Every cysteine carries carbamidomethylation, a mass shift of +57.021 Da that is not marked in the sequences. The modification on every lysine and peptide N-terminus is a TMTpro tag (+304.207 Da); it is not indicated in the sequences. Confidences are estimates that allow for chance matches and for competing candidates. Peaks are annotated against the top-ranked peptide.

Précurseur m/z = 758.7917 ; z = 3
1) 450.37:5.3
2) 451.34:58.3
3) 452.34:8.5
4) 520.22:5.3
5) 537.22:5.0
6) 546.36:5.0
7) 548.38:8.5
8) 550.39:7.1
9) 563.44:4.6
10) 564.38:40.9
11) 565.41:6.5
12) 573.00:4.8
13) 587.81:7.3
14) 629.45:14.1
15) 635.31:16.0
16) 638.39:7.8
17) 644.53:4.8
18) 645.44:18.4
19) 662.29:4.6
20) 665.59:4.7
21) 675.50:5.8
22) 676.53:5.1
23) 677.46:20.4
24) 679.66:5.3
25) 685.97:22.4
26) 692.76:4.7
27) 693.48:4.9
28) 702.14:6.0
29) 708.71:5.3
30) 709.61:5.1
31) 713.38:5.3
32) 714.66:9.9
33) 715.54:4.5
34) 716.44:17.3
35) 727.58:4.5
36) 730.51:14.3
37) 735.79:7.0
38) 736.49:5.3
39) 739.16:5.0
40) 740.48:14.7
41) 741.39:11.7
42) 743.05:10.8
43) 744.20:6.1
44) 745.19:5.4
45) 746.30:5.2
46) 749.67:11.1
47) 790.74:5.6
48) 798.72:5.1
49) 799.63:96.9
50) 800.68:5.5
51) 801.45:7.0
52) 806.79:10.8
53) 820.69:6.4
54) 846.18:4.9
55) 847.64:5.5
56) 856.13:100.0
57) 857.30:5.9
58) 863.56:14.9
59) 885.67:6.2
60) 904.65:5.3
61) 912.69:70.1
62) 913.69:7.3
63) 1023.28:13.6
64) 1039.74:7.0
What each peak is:
- 451.34: y1 +K
- 564.38: y2 +L
- 677.46: y3 +L
- 904.65: y5 +NL
- 675.50: b4
- 629.45: b9++
- 799.63: b12++ +INL
- 856.13: b13++ +L
- 912.69: b14++ +L
- 548.38: a3
- 685.97: b10++ or y9-H2O++
- 743.05: b11++ or y10-H2O++
- 452.34: y1 isotope
- 565.41: y2 isotope
Leading candidate: AAEVPNEELINLLLK
Probability correct: 0.99
Elemental formula: C91[13C]14H178N20[15N]4O30
Theoretical neutral mass: 2273.3492 Da
Error: +1.8 ppm
Share of listed intensity explained: 56%
Bond coverage: 6 of 14
From protein: Intermembrane lipid transfer protein VPS13C (VPS13C, Q709C8)
Taxon: Homo sapiens
Order not shown by the fragments: A1-V4, P5-L9, N11-L12

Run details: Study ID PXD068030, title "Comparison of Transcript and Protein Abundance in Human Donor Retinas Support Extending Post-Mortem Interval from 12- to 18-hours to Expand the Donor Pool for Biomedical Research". Source species: Homo sapiens. Sample conditions: material: retina (macular punch inferior to fovea); mixed in multiplex: post-mortem interval 12 h and 18 h, 7 donors; fraction: high pH fraction 29% acetonitrile. The protease used was trypsin. Note that the data were acquired on Orbitrap Eclipse with CID fragmentation. Expect fragment mass errors of up to 0.5 m/z.